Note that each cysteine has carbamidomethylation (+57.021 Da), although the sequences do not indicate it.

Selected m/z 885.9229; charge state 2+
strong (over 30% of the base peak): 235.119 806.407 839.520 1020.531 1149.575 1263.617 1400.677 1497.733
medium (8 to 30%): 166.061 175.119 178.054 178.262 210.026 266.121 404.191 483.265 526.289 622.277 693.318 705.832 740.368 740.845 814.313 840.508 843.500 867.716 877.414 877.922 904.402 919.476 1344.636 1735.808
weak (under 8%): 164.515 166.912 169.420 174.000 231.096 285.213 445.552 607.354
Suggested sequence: WSPHNETILASSGTDR (almost certain, 99%)
Modified residues: none; Calculated monoisotopic mass: 1769.8333 Da; Precursor mass error: -1.1 ppm; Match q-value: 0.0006; Precursor neutral mass: 1769.831 Da; Cleavage: one end was not made by the enzyme
Fragment ions:
175.12  y_1
231.10  internal ET
235.12  internal PH
622.28  b_5
693.32  y_7
740.37  y_14-18^2
740.85  y_14-17^2
806.41  y_8
877.41  precursor-17^2
877.92  precursor-17^2 iso1
919.48  y_9
1020.53  y_10
1149.58  b_10
1263.62  y_12
1400.68  y_13
1497.73  y_14

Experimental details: Derived from Mus musculus. Biotinylated peptides bound to streptavidin magnetic beads, incubated with RIPA cell lysate, washed, on-bead trypsin digestion. Conditions of this sample: strain: EGFP-SSC cell line; material: spermatogonial stem cell lysate; treatment: H3K9me2 peptide bait; time: 48 h differentiation co-culture; extract: biotin-streptavidin peptide pull-down, on-bead digest. Cleaved with trypsin. The experiment used Orbitrap Fusion Lumos as its mass spectrometer. Charge deconvolution was applied to those fragments whose charge was readable.